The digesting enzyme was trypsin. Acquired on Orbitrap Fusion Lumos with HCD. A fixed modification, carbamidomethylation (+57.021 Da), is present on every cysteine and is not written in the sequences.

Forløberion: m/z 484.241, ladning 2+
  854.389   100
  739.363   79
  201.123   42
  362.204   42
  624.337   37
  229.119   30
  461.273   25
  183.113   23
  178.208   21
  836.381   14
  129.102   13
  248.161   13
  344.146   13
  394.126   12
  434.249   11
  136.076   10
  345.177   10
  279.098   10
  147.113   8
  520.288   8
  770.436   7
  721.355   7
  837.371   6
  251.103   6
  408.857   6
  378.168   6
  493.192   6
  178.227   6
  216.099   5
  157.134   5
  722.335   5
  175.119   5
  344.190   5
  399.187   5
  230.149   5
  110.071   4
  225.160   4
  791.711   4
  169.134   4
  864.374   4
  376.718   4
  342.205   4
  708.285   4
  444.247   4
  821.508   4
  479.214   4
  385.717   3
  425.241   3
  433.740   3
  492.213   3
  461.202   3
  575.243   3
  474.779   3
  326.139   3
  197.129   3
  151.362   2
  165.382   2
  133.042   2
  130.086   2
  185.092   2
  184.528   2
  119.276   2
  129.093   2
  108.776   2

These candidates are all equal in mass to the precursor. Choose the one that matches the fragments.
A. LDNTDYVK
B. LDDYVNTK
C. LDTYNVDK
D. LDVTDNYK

Choice B (LDDYVNTK).

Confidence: 99%
Fragment matches:
y1-H2O: 129.102
y1-NH3: 130.086
Y immonium: 136.076
y1: 147.113
a2: 201.123
NT internal: 216.099
b2: 229.119
y2-H2O: 230.149
y2: 248.161
DY-CO internal: 251.103
DY internal: 279.098
b3-H2O: 326.139
b3: 344.146
y3-H2O: 344.190
y3-NH3: 345.177
y3: 362.204
DYV internal: 378.168
DDY internal: 394.126
y4-NH3: 444.247
y4: 461.273
DYVN internal: 492.213
DDYV internal: 493.192
y5: 624.337
y6-H2O: 721.355
y6-NH3: 722.335
y6: 739.363
y7-H2O: 836.381
y7-NH3: 837.371
y7: 854.389